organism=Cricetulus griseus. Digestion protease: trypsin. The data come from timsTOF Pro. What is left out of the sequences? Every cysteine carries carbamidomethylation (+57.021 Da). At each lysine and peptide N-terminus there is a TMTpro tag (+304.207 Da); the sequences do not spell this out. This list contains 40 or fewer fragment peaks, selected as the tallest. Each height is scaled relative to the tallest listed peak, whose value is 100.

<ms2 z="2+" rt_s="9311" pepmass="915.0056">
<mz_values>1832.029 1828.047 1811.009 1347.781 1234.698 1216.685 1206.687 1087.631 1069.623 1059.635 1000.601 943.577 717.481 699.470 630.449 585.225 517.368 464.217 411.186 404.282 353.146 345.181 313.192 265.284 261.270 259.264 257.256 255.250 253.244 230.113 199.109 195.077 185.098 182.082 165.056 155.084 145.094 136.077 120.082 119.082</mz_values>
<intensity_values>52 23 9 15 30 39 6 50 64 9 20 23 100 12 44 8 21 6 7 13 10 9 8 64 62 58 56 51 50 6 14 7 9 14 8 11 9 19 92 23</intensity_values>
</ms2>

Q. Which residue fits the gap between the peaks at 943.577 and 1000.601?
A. Measured gap 57.024 versus residue mass 57.021: a match to glycine (G).

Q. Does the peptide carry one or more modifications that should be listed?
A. No, nothing to report.

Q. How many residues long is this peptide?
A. The peptide has 14 residues.

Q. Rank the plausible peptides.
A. VILSPEGSFIATQY
Conf.: 99%

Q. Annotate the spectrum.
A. 120.082 immonium F; 136.077 immonium Y; 182.082 y1; 230.113 int TQ; 404.282 b1; 411.186 y3; 464.217 y4-H2O; 517.368 b2; 630.449 b3; 699.470 b4-H2O; 717.481 b4; 943.577 b6; 1000.601 b7; 1059.635 a8; 1069.623 b8-H2O; 1087.631 b8; 1216.685 b9-H2O; 1234.698 b9; 1347.781 b10